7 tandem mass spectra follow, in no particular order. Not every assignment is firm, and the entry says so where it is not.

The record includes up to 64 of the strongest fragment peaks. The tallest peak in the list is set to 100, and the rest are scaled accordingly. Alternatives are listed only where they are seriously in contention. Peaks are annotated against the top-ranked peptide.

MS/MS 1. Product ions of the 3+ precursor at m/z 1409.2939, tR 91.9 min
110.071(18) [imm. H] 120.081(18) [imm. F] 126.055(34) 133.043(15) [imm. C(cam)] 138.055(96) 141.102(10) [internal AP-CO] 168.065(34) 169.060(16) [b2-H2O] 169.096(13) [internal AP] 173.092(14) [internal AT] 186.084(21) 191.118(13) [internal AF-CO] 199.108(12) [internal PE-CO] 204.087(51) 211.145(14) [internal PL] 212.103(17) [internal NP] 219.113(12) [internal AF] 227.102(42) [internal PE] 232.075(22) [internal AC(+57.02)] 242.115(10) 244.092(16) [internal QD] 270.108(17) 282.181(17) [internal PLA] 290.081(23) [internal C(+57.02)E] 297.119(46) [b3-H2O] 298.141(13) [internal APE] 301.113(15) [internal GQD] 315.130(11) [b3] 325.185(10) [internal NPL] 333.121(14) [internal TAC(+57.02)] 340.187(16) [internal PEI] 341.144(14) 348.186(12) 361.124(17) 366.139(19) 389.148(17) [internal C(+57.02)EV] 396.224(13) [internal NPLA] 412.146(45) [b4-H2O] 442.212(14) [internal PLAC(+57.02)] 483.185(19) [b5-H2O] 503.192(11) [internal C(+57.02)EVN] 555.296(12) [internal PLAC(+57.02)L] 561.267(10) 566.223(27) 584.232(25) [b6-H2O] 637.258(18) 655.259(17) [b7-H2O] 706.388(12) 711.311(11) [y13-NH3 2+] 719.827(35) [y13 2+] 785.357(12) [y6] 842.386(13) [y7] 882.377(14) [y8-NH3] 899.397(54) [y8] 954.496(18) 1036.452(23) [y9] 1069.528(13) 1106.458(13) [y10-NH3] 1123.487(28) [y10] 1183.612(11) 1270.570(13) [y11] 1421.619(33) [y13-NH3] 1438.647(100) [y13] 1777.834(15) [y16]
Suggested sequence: EGQDATAC(+57.02)EVNPLAC(+57.02)LSQTATC(+57.02)APEIPAFSHGGFAYRDN
Chance of being right: 60%
Close rivals: anything else, probability 40%

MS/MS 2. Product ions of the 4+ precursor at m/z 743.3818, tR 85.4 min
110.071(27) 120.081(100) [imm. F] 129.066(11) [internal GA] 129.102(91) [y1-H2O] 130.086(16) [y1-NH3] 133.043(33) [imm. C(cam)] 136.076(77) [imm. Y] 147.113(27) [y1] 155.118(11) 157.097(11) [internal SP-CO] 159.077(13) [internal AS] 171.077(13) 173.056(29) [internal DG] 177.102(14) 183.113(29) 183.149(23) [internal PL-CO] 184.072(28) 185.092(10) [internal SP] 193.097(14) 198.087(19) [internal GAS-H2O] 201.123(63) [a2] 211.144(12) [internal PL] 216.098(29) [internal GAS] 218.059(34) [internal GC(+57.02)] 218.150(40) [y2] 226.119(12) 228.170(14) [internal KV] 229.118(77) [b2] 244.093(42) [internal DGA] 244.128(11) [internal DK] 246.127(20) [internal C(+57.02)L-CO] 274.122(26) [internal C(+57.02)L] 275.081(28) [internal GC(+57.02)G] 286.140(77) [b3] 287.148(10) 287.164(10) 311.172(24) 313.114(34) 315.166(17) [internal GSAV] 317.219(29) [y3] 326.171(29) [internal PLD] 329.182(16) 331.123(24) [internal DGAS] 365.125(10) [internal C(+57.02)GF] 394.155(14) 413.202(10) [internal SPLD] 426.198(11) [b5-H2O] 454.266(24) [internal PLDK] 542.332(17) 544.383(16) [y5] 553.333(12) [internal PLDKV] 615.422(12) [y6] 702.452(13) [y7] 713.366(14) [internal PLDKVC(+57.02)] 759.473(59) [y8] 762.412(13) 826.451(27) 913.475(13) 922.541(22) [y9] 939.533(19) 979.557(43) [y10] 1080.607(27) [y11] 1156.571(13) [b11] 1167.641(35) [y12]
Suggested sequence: IDGASPLDKVC(+57.02)LIGC(+57.02)GFSTGYGSAVKVAK
Chance of being right: 99%
Close rivals: none found
Mass error: -0.3 ppm
Backbone bonds with an ion: 14 of 28

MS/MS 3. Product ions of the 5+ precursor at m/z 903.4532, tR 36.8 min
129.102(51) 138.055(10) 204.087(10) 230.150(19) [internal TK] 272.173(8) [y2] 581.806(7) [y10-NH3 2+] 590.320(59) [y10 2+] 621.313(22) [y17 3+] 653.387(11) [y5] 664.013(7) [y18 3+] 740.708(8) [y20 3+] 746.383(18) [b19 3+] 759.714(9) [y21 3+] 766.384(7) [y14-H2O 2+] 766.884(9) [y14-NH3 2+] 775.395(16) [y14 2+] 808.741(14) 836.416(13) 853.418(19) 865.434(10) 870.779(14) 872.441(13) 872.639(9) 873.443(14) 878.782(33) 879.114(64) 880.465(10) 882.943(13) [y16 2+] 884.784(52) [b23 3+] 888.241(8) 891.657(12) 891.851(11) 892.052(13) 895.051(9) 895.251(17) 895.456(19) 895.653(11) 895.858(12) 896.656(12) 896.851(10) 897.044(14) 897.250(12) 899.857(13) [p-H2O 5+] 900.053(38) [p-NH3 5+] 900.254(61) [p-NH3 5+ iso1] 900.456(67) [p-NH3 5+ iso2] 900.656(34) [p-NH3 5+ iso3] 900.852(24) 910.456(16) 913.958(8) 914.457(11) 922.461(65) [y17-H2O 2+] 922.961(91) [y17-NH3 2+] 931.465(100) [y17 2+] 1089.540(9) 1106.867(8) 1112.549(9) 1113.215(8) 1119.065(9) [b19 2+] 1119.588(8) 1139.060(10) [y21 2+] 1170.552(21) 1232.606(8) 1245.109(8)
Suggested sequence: YRRPFRPRPPQQPTTEGGDGETKPSQGPTDGSRPEPQRPR
Chance of being right: 60%
Close rivals: anything else, probability 40%

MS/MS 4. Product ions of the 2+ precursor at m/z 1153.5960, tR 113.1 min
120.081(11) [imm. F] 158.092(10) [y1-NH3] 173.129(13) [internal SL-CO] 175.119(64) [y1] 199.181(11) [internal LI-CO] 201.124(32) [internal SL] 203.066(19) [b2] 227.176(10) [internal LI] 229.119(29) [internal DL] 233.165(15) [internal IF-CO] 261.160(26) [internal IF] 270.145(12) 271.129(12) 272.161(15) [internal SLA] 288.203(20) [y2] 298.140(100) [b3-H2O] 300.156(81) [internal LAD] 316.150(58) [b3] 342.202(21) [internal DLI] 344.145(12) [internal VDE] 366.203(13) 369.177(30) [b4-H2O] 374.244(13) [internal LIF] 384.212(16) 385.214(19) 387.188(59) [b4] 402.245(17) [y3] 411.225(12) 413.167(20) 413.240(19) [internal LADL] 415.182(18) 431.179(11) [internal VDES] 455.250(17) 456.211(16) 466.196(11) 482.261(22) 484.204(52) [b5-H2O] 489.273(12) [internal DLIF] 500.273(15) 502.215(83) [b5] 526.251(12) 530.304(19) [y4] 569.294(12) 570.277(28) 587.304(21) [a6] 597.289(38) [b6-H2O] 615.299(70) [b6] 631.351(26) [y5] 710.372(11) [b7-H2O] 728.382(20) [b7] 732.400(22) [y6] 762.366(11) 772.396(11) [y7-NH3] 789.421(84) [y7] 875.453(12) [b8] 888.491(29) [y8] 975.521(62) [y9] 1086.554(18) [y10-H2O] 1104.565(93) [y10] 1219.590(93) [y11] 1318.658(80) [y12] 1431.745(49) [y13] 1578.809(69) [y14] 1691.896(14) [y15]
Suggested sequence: DSLADLIFLVDESVGTTQNLR
Chance of being right: 99%
Close rivals: none found
Mass error: -1.2 ppm
Backbone bonds with an ion: 19 of 20

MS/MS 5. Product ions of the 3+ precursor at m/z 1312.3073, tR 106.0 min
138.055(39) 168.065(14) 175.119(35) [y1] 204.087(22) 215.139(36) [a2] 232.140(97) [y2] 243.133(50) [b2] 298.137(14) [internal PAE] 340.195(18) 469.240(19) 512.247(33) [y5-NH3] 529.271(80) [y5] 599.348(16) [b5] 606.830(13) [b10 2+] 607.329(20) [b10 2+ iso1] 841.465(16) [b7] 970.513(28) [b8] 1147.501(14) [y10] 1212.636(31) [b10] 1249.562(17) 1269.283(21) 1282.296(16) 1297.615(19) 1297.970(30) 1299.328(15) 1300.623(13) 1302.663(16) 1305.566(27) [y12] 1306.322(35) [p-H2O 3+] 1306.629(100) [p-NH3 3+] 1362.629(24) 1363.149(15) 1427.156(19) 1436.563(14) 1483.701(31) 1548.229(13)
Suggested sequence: ELLSRLEELELLVSSLREQC(+57.02)TMGTGC(+57.02)C(+57.02)LQPAEGR
Chance of being right: 90%
Close rivals: none found
Mass error: -1.4 ppm
Backbone bonds with an ion: 10 of 33

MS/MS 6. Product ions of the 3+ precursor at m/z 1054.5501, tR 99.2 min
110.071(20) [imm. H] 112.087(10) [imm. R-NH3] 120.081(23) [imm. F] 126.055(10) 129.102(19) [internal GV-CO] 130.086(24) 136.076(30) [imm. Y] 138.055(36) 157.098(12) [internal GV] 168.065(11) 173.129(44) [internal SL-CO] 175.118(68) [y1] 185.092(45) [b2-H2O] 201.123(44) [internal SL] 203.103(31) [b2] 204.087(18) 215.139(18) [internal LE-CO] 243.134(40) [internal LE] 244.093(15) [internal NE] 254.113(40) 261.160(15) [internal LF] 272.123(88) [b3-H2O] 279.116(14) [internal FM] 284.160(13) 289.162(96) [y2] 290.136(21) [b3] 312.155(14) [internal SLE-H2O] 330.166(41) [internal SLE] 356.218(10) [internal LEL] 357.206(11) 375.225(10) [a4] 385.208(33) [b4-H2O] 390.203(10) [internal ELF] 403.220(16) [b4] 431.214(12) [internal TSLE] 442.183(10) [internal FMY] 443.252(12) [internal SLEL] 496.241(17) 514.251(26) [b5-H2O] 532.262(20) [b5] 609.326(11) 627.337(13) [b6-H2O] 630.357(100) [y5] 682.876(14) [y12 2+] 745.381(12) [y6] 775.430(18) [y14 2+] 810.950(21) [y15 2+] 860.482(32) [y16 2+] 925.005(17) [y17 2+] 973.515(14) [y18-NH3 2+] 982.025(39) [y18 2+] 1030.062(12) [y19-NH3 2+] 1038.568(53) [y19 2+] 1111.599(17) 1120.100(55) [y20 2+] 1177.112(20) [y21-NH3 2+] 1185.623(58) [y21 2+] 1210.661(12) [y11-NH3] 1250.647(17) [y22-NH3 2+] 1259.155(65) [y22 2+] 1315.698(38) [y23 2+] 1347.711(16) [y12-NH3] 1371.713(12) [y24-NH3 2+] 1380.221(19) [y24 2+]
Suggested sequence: TTSLELFMYLNEVAGKHGVGRIDIVENR
Chance of being right: 99%
Close rivals: none found
Mass error: -1.7 ppm
Backbone bonds with an ion: 18 of 27

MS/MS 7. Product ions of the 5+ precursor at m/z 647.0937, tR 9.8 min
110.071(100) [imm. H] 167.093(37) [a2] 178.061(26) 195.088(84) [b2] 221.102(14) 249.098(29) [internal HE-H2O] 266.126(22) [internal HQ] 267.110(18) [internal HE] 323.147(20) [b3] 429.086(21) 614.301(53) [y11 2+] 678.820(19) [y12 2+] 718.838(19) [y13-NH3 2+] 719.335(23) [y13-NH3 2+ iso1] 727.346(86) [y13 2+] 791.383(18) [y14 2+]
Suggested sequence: GHQHQHQHQHEHEQPESGHRQQQSSGR
Chance of being right: 60%
Close rivals: anything else, probability 40%

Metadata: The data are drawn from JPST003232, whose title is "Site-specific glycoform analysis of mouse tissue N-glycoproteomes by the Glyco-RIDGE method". The sample was prepared from Mus musculus. Tissue proteins digested, glycopeptides enriched and desialylated (sialidase), optionally fractionated on ODS; analysed on monolithic column nanoLC with LTQ Orbitrap Velos, data-dependent HCD. Digestion was done with trypsin. Run on LTQ Orbitrap Velos.